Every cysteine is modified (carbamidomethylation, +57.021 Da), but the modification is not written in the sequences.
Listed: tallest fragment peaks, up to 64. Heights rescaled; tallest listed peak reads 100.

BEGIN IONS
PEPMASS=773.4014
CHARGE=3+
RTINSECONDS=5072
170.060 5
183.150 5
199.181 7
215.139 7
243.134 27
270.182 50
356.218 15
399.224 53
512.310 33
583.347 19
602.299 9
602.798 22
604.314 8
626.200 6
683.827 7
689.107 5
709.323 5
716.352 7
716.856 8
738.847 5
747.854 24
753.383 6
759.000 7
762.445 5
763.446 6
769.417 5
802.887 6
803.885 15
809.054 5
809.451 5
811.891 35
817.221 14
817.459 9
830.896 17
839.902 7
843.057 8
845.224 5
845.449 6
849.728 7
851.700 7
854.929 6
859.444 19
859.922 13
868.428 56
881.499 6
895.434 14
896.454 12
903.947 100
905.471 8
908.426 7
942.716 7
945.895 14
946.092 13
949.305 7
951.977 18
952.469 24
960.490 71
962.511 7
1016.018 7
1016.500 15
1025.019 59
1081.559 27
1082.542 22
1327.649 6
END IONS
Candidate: [Carbamyl]-LLELALQQYPRGSSDRWDK
Conf.: very strong
Precursor neutral mass: 2317.182 Da
Peak identities: 215.139 = internal LE-CO, 243.134 = internal LE, 270.182 = b(2), 356.218 = internal LEL, 399.224 = b(3), 512.310 = b(4), 583.347 = b(5), 602.299 = y(10)²⁺, 604.314 = y(4), 683.827 = y(11)²⁺, 738.847 = y(12)-H2O²⁺, 747.854 = y(12)²⁺, 802.887 = y(13)-H2O²⁺, 811.891 = y(13)²⁺, 859.922 = y(14)-NH3²⁺, 868.428 = y(14)²⁺, 895.434 = y(15)-NH3²⁺, 903.947 = y(15)²⁺, 951.977 = y(16)-NH3²⁺, 960.490 = y(16)²⁺, 1016.018 = y(17)-H2O²⁺, 1016.500 = y(17)-NH3²⁺, 1025.019 = y(17)²⁺, 1081.559 = y(18)²⁺

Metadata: The origin of the sample is Homo sapiens. Proteins were proteolysed with trypsin. Fragmented using HCD.